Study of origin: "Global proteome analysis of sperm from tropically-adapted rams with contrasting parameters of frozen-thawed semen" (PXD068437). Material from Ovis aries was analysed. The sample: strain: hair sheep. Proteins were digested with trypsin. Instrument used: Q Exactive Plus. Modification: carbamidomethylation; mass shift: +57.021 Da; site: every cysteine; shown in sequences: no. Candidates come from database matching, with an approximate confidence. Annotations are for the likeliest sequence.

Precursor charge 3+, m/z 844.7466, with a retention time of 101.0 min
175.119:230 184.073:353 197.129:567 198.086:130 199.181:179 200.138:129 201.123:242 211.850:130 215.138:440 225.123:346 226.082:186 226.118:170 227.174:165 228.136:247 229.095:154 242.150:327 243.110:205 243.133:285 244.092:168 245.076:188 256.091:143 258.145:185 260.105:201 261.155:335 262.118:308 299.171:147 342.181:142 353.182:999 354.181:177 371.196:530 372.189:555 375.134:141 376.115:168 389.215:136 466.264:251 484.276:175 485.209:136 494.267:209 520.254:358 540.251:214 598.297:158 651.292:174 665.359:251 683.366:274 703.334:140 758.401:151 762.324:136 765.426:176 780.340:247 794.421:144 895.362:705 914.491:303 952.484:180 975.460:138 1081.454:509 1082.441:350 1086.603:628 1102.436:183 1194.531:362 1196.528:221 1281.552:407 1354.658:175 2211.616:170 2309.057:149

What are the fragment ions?
200.138: internal IN-CO, 201.123: internal SL, 215.138: a2, 225.123: b2-H2O, 228.136: internal IN, 229.095: internal NN, 242.150: internal IQ, 243.110: internal NQ, 243.133: b2, 245.076: internal DE, 260.105: internal MQ, 261.155: y2, 299.171: internal QAV, 353.182: b3-H2O, 371.196: b3, 372.189: y3-NH3, 376.115: internal DEM, 389.215: y3, 466.264: b4-H2O, 484.276: b4, 520.254: y4, 651.292: y5, 665.359: b6-H2O, 683.366: b6, 762.324: y12²⁺, 765.426: b7-NH3, 780.340: y6, 895.362: y7, 1081.454: y8, 1194.531: y9, 1281.552: y10

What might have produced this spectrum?
EIQLQAVINNQSLWDEMMQNK (confident, 99%)

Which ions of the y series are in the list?
y2, y3, y4, y5, y6, y7, y8, y9, y10 and y12.